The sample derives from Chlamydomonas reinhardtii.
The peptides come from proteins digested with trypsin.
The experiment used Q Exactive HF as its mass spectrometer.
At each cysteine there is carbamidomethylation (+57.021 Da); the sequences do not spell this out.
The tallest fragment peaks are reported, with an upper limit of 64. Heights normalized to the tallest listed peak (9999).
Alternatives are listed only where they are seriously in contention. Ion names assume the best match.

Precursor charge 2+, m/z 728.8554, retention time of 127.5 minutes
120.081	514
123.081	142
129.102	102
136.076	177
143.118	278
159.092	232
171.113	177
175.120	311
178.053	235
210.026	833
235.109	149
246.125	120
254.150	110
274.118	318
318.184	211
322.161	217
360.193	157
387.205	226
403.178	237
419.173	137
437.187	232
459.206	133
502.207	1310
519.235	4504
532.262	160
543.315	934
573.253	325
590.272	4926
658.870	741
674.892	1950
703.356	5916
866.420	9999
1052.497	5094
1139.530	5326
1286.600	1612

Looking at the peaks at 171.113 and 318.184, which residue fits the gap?
The observed gap, 147.071, agrees with the residue mass of phenylalanine (F), 147.068.

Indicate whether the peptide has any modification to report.
The answer is no.

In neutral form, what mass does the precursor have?
1455.696 Da = 2 × (m/z − 1.00728).

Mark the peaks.
y(1) = 175.120, y(4) = 519.235, y(5) = 590.272, y(6) = 703.356, y(7) = 866.420, y(8) = 1052.497, y(9) = 1139.530, y(10) = 1286.600, b(2) = 171.113, b(3) = 318.184, y(4)-NH3 = 502.207, b(4)-H2O = 387.205, a(2) = 143.118, int(FS) = 235.109, int(SW-CO) = 246.125, int(SW) = 274.118, immonium F = 120.081, immonium Y = 136.076, immonium W = 159.092

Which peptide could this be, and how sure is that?
  GIFSWYLAPSCR: 99%